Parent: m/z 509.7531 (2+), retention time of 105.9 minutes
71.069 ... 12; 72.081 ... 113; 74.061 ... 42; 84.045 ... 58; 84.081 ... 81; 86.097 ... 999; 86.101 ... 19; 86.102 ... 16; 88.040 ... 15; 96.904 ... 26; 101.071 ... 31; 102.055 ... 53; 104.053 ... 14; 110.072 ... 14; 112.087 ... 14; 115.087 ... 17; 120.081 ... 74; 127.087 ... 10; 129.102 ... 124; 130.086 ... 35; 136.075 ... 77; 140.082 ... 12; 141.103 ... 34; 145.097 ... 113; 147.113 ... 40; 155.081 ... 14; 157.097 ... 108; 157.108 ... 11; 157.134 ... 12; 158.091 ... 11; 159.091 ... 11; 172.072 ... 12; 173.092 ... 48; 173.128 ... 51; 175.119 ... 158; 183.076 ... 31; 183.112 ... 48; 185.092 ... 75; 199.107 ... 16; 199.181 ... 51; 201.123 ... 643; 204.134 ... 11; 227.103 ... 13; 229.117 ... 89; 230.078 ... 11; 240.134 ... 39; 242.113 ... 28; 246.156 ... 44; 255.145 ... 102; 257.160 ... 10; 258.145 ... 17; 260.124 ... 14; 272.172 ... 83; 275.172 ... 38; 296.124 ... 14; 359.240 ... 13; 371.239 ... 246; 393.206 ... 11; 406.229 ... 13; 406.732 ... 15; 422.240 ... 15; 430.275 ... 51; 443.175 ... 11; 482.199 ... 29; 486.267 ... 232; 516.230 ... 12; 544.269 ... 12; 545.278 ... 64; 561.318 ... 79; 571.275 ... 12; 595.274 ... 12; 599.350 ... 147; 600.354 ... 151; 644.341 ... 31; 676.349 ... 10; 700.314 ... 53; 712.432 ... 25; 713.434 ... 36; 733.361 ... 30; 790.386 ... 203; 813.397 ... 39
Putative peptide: DLGGDMAIAR (0.99)
PTMs: none
Formula: C41H71N13O15S
Calculated mass: 1017.4913 Da
Precursor error: +0.3 ppm
Explained intensity: 45%
Cleavages seen: 8 of 9
Precursor neutral mass: 1017.492 Da
Residues whose order the peaks leave open: D1-L2
Annotation: 175.119 = y1 | 246.156 = y2 | 359.240 = y3 | 430.275 = y4 | 561.318 = y5 | 676.349 = y6 | 733.361 = y7 | 790.386 = y8 | 229.117 = b2 | 157.108 = y1-H2O | 158.091 = y1-NH3 | 88.040 = a1 | 201.123 = a2 | 258.145 = a3 | 230.078 = int. GGD | 86.097 = immonium L/I | 104.053 = immonium M | 112.087 = immonium R-NH3
Probably co-isolated: SPEEKEIIIDVPR, 3+, precursor 508.95. Ions: 185.092 = b2 | 272.172 = y2 | 371.239 = y3 | 443.175 = b4 | 486.267 = y4 | 571.275 = b5 | 599.350 = y5 | 700.314 = b6 | 712.432 = y6 | 813.397 = b7

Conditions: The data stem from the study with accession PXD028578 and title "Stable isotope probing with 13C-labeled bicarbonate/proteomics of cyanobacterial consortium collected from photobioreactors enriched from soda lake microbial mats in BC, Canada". Cell pellets lysed in SDT buffer with bead beating and heating; FASP tryptic digestion; nanoLC on 50 cm PepMap C18 column, 260 min gradient, Q Exactive Plus Orbitrap; 13C/12C of peptides by Calis-p. Experimental condition: organism: cyanobacterial consortium (Candidatus Phormidium alkaliphilum with heterotrophic bacteria); material: cell pellet; treatment: 13C-bicarbonate (2% 13C); setting: stirred photobioreactor, 16:8 h light:dark. Protease: trypsin. Peptide fragmentation: HCD.